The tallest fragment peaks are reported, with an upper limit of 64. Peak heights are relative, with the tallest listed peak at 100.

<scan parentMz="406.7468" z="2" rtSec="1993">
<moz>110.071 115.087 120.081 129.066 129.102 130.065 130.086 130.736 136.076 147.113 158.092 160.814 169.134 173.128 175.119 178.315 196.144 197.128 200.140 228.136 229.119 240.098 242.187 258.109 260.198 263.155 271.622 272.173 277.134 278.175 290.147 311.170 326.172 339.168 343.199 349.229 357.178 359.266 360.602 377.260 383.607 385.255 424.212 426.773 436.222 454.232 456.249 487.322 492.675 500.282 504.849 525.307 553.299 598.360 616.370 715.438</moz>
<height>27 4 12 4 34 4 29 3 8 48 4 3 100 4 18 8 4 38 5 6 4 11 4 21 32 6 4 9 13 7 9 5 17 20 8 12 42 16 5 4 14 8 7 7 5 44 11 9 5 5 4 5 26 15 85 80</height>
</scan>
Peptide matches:
#1 PVEQVLK, very high, 99%
PTMs: none | Molecular formula: C37H65N9O11 | Precursor error: -1.6 ppm | Intensity explained: 75% | Precursor neutral mass: 811.479 Da | Order not fixed by the main ion series: none
Ion assignments:
- 129.102: y1-18
- 130.086: y1-17
- 147.113: y1
- 169.134: a2
- 197.128: b2
- 200.140: QV-28 internal
- 228.136: QV internal
- 229.119: VE internal
- 240.098: EQ-18 internal
- 242.187: y2-18
- 258.109: EQ internal
- 260.198: y2
- 326.172: b3
- 339.168: VEQ-18 internal
- 357.178: VEQ internal
- 359.266: y3
- 436.222: b4-18
- 454.232: b4
- 456.249: VEQV internal
- 487.322: y4
- 525.307: a5
- 553.299: b5
- 598.360: y5-18
- 616.370: y5
- 715.438: y6

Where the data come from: The study's record names Yarrowia lipolytica and Rhodotorula toruloides. The study tests whether lipid accumulation in nitrogen- or phosphorus-limited oleaginous yeasts comes from higher lipid biosynthetic flux or from less dilution by growth, using 13C-glucose tracing and quantitative proteomics in Rhodotorula toruloides and Yarrowia lipolytica. These runs are label-free, absolute-quantification proteomics of R. toruloides lysate spiked with the UPS2 standard and fractionated by reverse-phase HPLC. Sample details: strain: IFO0880; material: cells; method: label-free data-dependent acquisition, Orbitrap Fusion Lumos. Enzyme used for proteolysis: trypsin. Fragmentation used: HCD.